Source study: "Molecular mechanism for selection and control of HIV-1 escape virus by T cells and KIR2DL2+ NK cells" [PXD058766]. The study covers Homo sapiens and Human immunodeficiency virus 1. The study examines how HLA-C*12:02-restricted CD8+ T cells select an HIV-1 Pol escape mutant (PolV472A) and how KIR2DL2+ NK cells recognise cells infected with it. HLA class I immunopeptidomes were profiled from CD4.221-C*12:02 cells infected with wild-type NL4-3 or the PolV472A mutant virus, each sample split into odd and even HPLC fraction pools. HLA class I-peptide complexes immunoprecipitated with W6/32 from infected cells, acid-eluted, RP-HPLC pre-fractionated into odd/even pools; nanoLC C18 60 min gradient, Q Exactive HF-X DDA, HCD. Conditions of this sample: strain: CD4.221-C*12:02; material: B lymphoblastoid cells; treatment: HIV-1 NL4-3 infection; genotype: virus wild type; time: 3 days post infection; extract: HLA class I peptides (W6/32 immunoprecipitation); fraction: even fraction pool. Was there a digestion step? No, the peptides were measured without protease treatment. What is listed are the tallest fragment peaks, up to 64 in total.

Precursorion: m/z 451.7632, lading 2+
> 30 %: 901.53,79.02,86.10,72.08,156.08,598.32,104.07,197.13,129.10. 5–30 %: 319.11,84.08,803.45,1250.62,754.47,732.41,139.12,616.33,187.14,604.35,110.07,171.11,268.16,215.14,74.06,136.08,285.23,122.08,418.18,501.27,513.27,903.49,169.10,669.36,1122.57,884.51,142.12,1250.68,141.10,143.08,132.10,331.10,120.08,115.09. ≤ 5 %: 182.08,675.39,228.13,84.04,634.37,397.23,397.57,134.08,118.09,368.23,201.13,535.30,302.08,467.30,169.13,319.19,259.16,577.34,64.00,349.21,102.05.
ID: VAGAHVVIH
How sure: confident
Other candidates: none
Mods: none; Theoretical neutral mass: 901.5134 Da; Error: -1.7 ppm; Matched intensity: 27%; Bond coverage: 8 of 8; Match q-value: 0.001; Taxon: Homo sapiens; Stretches of unproven order: none
Marked peaks: {"72.08": "immonium V", "86.10": "immonium L/I", "110.07": "immonium H", "156.08": "y1", "171.11": "b2", "228.13": "b3", "368.23": "y3", "467.30": "y4", "535.30": "b6", "604.35": "y5", "634.37": "b7", "675.39": "y6", "732.41": "y7", "803.45": "y8"}